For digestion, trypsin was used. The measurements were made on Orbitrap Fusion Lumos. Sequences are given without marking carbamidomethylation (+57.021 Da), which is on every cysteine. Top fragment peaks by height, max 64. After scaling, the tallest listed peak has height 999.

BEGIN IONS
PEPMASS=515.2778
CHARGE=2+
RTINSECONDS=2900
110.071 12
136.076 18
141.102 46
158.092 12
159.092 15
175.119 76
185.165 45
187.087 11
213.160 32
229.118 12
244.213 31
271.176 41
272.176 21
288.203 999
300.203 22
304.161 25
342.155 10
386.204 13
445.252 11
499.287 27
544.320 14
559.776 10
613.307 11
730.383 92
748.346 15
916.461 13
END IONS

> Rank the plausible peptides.
LWGEVAQAR, probability 99%

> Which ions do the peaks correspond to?
158.092: y1-17, 159.092: W immonium, 175.119: y1, 272.176: a2, 445.252: y4, 544.320: y5, 730.383: y7, 916.461: y8

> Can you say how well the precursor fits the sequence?
+0.7 ppm, based on a calculated m/z of 515.2774.

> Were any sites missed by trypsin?
No, none.

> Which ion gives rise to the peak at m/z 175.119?
The peak at m/z 175.119 is assigned to y1, which represents the last residue (R), charge 1+.

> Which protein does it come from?
NEDD8-activating enzyme E1 regulatory subunit (EHI_000900, C4M1I1), residues 16 to 24.